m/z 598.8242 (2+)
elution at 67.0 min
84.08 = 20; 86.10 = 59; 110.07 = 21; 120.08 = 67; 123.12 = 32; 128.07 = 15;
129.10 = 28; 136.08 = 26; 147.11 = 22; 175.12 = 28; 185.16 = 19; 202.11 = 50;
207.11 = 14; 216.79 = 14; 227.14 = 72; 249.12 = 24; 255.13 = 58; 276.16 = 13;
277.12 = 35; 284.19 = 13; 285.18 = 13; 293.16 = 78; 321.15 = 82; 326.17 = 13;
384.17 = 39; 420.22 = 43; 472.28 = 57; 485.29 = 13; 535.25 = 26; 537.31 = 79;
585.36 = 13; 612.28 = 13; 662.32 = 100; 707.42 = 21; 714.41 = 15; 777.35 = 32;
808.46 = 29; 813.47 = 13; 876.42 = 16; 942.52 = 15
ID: [+26.0157]-VEEVELPVEK
Confidence: fairly high, 85%
Other contenders: none close
Monoisotopic mass: 1195.6336 Da
Bonds covered: 7 of 9
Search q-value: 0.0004
Precursor neutral mass: 1195.634 Da
Order not fixed by the main ion series: V1-E2, P7-V8
Ions assigned:
84.08: imm K-NH3
86.10: imm L/I
129.10: y1-H2O
147.11: y1
227.14: a2
255.13: b2
276.16: y2
326.17: internal PVE
384.17: b3
472.28: y4
585.36: y5
612.28: b5
714.41: y6
813.47: y7
942.52: y8

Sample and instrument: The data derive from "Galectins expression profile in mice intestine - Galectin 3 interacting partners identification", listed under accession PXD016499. Origin (species): Mus musculus. Jejunum enterocyte lysates (Triton X-100/NP40); lactose-agarose pull-down with on-bead trypsin/LysC digestion, or Gal3-His Ni-NTA pull-down, SDS-PAGE band, in-gel digestion, StageTip desalting; nanoLC-MS/MS on Q Exactive HF-X or Orbitrap Fusion. Sample conditions: strain: C57BL/6; material: jejunum enterocytes. Digestion: trypsin. The technique used to fragment the peptides was HCD.